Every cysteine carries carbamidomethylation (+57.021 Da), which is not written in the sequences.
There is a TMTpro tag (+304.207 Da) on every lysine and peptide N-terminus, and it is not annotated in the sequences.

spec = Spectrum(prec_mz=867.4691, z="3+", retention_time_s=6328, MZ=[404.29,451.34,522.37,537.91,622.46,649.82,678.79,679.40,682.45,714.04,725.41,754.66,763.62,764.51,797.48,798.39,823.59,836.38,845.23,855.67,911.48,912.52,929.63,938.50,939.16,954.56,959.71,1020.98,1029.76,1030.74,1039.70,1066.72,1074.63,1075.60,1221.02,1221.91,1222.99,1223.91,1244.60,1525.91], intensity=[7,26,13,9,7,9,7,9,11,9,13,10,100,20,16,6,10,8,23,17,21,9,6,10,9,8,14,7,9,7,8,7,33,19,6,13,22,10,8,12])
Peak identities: y6 = 725.41 | b10^2+ or y8-17 = 938.50 | b8^2+ = 823.59 | y11^2+ = 679.40 | y7-18 = 836.38 | y10 = 1244.60 | b6^2+ = 678.79 | b5^2+ = 622.46 | b10-18^2+ = 929.63
Plausible peptides:
1. KLEYTICETEPEQPVR (prob. 90%)
Mods: only the fixed ones
Molecular formula: C102[13C]14H188N24[15N]4O36S
Error: +1.6 ppm
Intensity explained: 14%
Backbone bonds with an ion: 4 of 15
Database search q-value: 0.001
Taxon: Homo sapiens

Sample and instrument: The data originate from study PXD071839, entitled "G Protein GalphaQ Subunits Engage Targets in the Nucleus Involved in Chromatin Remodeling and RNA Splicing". Taxon: Homo sapiens. Recorded for this sample: strain: HEK293A; material: cells; extract: streptavidin pulldown of biotinylated proteins; multiplexed conditions: Galphaq(Q209L)-TurboID, Galphaq(wild type)-TurboID, TurboID-CaaX control. The proteins had been digested by trypsin. Acquisition: CID on Orbitrap Fusion. Fragment m/z values are accurate only to about 0.5.